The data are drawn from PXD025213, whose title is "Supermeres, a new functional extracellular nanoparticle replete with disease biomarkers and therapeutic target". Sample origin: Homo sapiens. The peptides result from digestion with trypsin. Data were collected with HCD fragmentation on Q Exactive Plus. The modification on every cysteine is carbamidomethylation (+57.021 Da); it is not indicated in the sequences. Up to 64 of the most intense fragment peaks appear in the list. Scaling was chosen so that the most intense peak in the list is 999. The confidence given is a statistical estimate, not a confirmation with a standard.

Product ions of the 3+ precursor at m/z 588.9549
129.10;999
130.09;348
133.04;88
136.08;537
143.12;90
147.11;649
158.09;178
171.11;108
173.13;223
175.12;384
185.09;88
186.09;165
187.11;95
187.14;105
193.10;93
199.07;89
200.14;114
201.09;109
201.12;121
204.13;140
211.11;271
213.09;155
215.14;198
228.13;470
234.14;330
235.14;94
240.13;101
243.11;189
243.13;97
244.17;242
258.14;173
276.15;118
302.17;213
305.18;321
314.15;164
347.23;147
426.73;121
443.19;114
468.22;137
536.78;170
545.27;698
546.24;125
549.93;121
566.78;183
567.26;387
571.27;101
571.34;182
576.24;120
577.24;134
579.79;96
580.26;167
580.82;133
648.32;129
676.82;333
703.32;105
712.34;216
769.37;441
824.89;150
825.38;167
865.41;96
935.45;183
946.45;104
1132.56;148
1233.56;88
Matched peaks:
147.11,y_1
204.13,y_2
305.18,y_3
703.32,y_7
946.45,y_9
1132.56,y_11
566.78,y_11²⁺
648.32,y_12²⁺
676.82,y_13²⁺
712.34,y_14²⁺
769.37,y_15²⁺
228.13,b_2
129.10,y_1-H2O
130.09,y_1-NH3
187.11,y_2-NH3
824.89,y_16-NH3²⁺
211.11,b_2-NH3
200.14,a_2
243.11,internal-NAG
136.08,Imm-Y
825.38,y_16-NH3²⁺+i
Peptide: VQNAGYSVSRPEGDTGK
Match confidence: very high, 99%
Modifications: none | Elemental formula: C73H117N23O28 | Precursor error: -0.5 ppm | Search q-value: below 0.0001 | From protein: Beta-1,4-galactosyltransferase 5 (B4GALT5, O43286) | Residues: 307-323 | Protein's organism: Homo sapiens | Residues the ladder does not order: V1-Q2, S7-V8, S9-R10, P11-D14